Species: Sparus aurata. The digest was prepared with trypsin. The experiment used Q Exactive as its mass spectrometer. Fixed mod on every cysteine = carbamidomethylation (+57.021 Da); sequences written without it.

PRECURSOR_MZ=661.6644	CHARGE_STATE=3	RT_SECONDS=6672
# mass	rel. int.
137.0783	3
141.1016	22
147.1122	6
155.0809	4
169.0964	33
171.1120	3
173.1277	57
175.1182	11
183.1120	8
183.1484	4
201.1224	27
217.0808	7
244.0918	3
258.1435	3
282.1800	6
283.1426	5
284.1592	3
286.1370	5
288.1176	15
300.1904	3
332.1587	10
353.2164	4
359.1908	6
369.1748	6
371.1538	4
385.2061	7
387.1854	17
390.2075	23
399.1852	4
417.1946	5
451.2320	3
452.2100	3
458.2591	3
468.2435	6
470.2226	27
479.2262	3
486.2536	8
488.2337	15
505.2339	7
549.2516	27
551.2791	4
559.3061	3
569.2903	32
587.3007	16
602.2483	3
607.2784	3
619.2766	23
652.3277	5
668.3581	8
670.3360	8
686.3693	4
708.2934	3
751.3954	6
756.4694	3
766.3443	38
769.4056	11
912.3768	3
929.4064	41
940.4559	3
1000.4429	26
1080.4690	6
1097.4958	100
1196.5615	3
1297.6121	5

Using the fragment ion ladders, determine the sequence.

With a charge of 3+, the precursor at m/z 661.6644 amounts to 1981.971 Da as a neutral molecule.

Reading the y ions from the C-terminus, with water plus a proton (19.018) as the start:
y1 175.1182: +156.1004 = R
y3 390.2075: +215.0893 = a mass that would fit N + T, or Q + S
y4 505.2339: +115.0264 = D
y5 619.2766: +114.0427 = N
y6 766.3443: +147.0677 = F
y7 929.4064: +163.0621 = Y
y8 1000.4429: +71.0365 = A
y9 1097.4958: +97.0529 = P
y10 1196.5615: +99.0657 = V
y11 1297.6121: +101.0506 = T
What is left from the last y ion to MH+: 685.37 = residues left unassigned

b-ion series, N-terminus onward, starting at 1.007 (a proton):
b2 201.1224: +200.1151 = a mass that would fit L/I + S, or T + V
b4 417.1946: +216.0722 = a mass that would fit D + T, or E + S
b5 488.2337: +71.0391 = A
b6 587.3007: +99.0670 = V
b7 686.3693: +99.0686 = V

So far the sequence reads <gap 200.1151><gap 216.0722>AVVTVPAYFND<gap 215.0893>R, with masses in place of the unread parts.

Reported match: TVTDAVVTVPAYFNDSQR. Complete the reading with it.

TV accounts for the 200.1151 gap (calc. 200.116).
TD accounts for the 216.0722 gap (calc. 216.075).
SQ accounts for the 215.0893 gap (calc. 215.091).
The whole peptide comes to 1981.975 Da, against 1981.971 measured.

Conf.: very strong
Annotated peaks: internal PA-CO 141.1016 | internal PA 169.0964 | internal AV 171.1120 | a2 173.1277 | y1 175.1182 | b2-H2O 183.1120 | b2 201.1224 | internal TD 217.0808 | internal VVT-H2O 282.1800 | b3-H2O 284.1592 | internal DAV 286.1370 | internal TDA 288.1176 | internal VVT 300.1904 | internal PAY 332.1587 | internal DAVV 385.2061 | internal VTDA 387.1854 | y3 390.2075 | b4-H2O 399.1852 | b4 417.1946 | b5-H2O 470.2226 | internal PAYF 479.2262 | b5 488.2337 | y4 505.2339 | y9^2+ 549.2516 | a6 559.3061 | b6-H2O 569.2903 | b6 587.3007 | y5-NH3 602.2483 | y5 619.2766 | b7-H2O 668.3581 | b7 686.3693 | internal PAYFND 708.2934 | y6 766.3443 | b8-H2O 769.4056 | y7-NH3 912.3768 | y7 929.4064 | y8 1000.4429 | y9-NH3 1080.4690 | y9 1097.4958 | y10 1196.5615 | y11 1297.6121